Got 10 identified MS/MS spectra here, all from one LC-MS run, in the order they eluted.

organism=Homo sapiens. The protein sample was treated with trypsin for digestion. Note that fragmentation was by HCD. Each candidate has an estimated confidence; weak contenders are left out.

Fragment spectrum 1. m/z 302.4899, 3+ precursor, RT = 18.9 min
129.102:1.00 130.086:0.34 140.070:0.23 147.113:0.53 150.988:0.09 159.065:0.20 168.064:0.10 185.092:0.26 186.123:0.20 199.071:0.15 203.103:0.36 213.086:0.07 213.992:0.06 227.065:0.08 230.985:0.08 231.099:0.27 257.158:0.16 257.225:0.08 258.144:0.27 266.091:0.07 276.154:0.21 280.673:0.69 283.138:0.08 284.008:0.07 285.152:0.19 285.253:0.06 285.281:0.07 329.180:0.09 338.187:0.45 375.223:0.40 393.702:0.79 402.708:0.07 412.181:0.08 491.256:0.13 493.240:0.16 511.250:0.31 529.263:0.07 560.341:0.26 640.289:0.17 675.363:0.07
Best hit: TEDGKVEK (99%)
Cleavages seen: 6 of 7
Assigned peaks: y1-H2O (129.10), y1-NH3 (130.09), y1 (147.11), int. GK (186.12), a2 (203.10), b2-H2O (213.09), b2 (231.10), y2-H2O (258.14), y2 (276.15), y5++ (280.67), y6-H2O++ (329.18), y6++ (338.19), y3 (375.22), y7-H2O++ (393.70), y7++ (402.71), y5 (560.34), y6 (675.36)

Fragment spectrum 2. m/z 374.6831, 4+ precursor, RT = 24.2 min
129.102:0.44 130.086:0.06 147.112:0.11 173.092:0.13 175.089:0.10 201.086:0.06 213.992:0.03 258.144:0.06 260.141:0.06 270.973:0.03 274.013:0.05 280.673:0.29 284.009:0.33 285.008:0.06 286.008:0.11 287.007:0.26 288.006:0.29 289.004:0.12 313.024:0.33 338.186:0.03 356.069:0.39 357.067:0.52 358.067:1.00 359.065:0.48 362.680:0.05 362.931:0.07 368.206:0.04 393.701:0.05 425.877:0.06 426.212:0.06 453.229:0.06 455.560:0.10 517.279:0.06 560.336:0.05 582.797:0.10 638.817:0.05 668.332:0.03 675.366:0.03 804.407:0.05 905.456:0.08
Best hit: MAEMKTEDGKVEK (99%)
Cleavages seen: 8 of 12
Assigned peaks: y1-H2O (129.10), y1-NH3 (130.09), y1 (147.11), a2 (175.09), y2-H2O (258.14), y5++ (280.67), y6++ (338.19), y7-H2O++ (393.70), y8++ (453.23), y12+++ (455.56), y9++ (517.28), y5 (560.34), y10++ (582.80), y6 (675.37), y7 (804.41), y8 (905.46)

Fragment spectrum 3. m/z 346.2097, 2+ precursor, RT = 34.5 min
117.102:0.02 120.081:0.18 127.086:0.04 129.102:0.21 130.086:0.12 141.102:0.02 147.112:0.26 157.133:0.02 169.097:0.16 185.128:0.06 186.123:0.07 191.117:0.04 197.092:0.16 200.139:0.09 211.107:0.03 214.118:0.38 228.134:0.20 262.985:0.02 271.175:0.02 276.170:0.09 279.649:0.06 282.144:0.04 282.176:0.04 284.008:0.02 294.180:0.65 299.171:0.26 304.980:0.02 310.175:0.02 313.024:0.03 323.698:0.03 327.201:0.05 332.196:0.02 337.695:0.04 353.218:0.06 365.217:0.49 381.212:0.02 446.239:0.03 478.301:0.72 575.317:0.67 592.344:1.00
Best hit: VNLAFK (99%)
Cleavages seen: 5 of 5
Assigned peaks: immonium F (120.08), y1-H2O (129.10), y1-NH3 (130.09), y1 (147.11), int. LA-CO (157.13), int. LA (185.13), a2 (186.12), b2-NH3 (197.09), int. NL-CO (200.14), b2 (214.12), int. NL (228.13), y2-H2O (276.17), y2 (294.18), int. NLA (299.17), b3-NH3 (310.18), b3 (327.20), int. LAF (332.20), precursor-NH3++ (337.70), y3 (365.22), b4-NH3 (381.21), int. NLAF (446.24), y4 (478.30), y5-NH3 (575.32), y5 (592.34)

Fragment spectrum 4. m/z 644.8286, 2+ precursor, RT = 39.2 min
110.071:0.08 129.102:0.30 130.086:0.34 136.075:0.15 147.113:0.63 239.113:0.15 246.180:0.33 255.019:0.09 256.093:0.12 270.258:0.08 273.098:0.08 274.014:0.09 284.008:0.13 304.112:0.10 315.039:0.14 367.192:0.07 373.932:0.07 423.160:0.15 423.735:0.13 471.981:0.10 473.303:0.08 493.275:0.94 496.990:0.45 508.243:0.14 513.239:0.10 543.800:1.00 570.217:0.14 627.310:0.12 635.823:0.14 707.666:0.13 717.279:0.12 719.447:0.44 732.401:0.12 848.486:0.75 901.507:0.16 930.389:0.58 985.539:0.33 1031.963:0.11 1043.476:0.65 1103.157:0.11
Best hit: SN[Deamidated]THEFVNLVK (99%)
Cleavages seen: 9 of 10
Assigned peaks: immonium H (110.07), y1-H2O (129.10), y1-NH3 (130.09), y1 (147.11), int. TH (239.11), y2 (246.18), b3 (304.11), b4-H2O (423.16), y4 (473.30), y8++ (493.28), b9-H2O++ (513.24), y9++ (543.80), b5 (570.22), precursor-H2O++ (635.82), b6 (717.28), y6 (719.45), y7 (848.49), b8 (930.39), y8 (985.54), b9 (1043.48)

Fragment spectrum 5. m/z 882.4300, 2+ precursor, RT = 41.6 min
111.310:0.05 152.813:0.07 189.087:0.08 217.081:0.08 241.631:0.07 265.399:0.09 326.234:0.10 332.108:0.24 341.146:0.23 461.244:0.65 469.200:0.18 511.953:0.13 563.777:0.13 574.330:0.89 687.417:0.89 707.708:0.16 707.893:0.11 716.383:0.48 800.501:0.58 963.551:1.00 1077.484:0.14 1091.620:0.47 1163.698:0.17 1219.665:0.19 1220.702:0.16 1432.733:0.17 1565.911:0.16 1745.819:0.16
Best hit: SEDPDQQYLILNTAR via the M+1 peak (90%)
Cleavages seen: 9 of 14
Assigned peaks: a2 (189.09), b2 (217.08), b3 (332.11), int. PDQ (341.15), y4 (461.24), int. PDQQ (469.20), y5 (574.33), y6 (687.42), y12++ (716.38), y7 (800.50), y8 (963.55), y9 (1091.62), y10 (1219.67)

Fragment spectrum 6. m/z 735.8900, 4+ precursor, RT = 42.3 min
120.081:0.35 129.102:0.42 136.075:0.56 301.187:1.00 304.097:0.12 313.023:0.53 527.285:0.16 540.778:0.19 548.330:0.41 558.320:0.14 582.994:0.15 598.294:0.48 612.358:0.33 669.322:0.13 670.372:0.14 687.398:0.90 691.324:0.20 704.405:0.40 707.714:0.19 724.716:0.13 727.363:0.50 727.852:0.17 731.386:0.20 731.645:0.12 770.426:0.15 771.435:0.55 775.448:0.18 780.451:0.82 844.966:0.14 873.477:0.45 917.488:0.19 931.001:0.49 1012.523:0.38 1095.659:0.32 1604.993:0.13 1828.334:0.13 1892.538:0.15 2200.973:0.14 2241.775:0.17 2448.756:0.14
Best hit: VEKHYLFYDGESVSGKVNLAFKQPGK (90%)
Cleavages seen: 10 of 25
Assigned peaks: immonium F (120.08), y1-H2O (129.10), immonium Y (136.08), y3 (301.19), b8++ (540.78), b9++ (598.29), y13++ (687.40), b11++ (691.32), y6 (704.41), precursor-H2O++++ (731.39), b6 (770.43), y15-H2O++ (771.44), y7 (775.45), y15++ (780.45), y16++ (844.97), y17++ (873.48), b7 (917.49), y18++ (931.00), y19++ (1012.52)

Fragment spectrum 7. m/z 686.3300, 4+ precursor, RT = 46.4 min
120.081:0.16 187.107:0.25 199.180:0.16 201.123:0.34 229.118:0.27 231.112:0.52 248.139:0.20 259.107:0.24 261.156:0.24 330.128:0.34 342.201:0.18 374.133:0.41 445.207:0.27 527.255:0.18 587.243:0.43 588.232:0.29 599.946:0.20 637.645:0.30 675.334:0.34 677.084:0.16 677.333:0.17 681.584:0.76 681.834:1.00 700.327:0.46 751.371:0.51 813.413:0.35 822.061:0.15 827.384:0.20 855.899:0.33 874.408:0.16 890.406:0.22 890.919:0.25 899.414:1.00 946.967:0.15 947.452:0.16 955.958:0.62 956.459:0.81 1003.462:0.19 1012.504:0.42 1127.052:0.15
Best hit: QFDVDILISGHTHKFEAFEHENK via the M+1 peak (90%)
Cleavages seen: 9 of 22
Assigned peaks: immonium F (120.08), int. IS (201.12), int. DI (229.12), a2 (248.14), b2-NH3 (259.11), y2 (261.16), int. DVD (330.13), int. DIL (342.20), b3-NH3 (374.13), y4 (527.26), b5-H2O (587.24), b5-NH3 (588.23), y15+++ (599.95), y16+++ (637.65), y17+++ (675.33), precursor-H2O++++ (681.58), precursor-NH3++++ (681.83), b6-H2O (700.33), y19+++ (751.37), b7-H2O (813.41), y13++ (827.38), y14++ (855.90), y7 (874.41), y15-H2O++ (890.41), y15++ (899.41), y16-NH3++ (947.45), y16++ (955.96), y16++ 13C (956.46), y17++ (1012.50)

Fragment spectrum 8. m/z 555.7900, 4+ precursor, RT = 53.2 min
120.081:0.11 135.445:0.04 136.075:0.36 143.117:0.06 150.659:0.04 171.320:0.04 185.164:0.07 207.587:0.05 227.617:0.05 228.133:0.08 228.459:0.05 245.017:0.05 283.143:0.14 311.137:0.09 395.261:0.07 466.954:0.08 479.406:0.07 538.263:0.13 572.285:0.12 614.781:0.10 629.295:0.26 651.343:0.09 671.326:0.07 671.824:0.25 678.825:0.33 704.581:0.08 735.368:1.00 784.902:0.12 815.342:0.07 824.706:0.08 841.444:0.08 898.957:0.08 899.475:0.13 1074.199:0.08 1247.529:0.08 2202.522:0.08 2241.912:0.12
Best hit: YFLNLVLVDEEDRRYFK via the M+1 peak (85%)
Cleavages seen: 6 of 16
Assigned peaks: immonium F (120.08), immonium Y (136.08), int. LN (228.13), a2 (283.14), b2 (311.14), b4 (538.26), y9++ (629.30), b5 (651.34), y10++ (678.83), y11++ (735.37), y12++ (784.90), y13++ (841.44)

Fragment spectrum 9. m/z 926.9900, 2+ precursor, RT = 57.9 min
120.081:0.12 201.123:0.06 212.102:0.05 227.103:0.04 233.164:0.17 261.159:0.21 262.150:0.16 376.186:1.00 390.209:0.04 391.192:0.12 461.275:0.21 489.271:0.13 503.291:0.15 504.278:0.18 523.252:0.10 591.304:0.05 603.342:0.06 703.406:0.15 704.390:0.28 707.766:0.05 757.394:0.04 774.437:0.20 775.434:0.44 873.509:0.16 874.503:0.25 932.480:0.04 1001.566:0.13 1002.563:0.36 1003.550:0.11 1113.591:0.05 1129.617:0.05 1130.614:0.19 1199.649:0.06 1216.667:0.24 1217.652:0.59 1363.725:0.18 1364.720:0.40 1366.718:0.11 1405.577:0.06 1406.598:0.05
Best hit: LFDIFSQQVATVIQ[Deamidated]SR (98%)
Cleavages seen: 13 of 15
Assigned peaks: immonium F (120.08), int. TV (201.12), a2 (233.16), b2 (261.16), y2 (262.15), b3 (376.19), y3 (391.19), a4 (461.28), b4 (489.27), y4 (504.28), int. FDIF (523.25), y5 (603.34), y6 (704.39), y7 (775.43), y8 (874.50), y9 (1002.56), y10-NH3 (1113.59), y10 (1130.61), y11-H2O (1199.65), y11 (1217.65), y12 (1364.72)

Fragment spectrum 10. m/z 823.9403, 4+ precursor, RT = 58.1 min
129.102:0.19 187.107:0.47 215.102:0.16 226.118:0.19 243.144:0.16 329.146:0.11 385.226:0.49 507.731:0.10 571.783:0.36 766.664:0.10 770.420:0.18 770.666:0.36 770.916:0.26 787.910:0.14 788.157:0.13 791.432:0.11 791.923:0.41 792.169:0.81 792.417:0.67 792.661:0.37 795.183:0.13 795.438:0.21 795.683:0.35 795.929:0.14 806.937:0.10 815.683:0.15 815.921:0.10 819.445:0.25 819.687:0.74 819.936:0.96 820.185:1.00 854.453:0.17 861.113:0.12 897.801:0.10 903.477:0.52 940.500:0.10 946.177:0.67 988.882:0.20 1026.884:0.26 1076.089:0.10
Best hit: DVNKKFSVRYFLNLVLVDEEDRRYFK (90%)
Cleavages seen: 10 of 25
Assigned peaks: y1-H2O (129.10), a2 (187.11), b2 (215.10), int. NK (243.14), b3 (329.15), y5++ (385.23), y8++ (571.78), y24++++ (770.42), y24++++ 13C (770.67), y24++++ 13C2 (770.92), y18+++ (792.42), y25++++ (795.18), y25++++ 13C (795.44), y25++++ 13C2 (795.68), y25++++ 13C3 (795.93), b7 (819.45), precursor-NH3++++ (819.69), precursor-NH3++++ 13C (819.94), precursor-NH3++++ 13C2 (820.19), y20+++ (854.45), y21+++ (903.48), b23+++ (946.18), y23+++ (988.88), y24+++ (1026.88), b18++ (1076.09)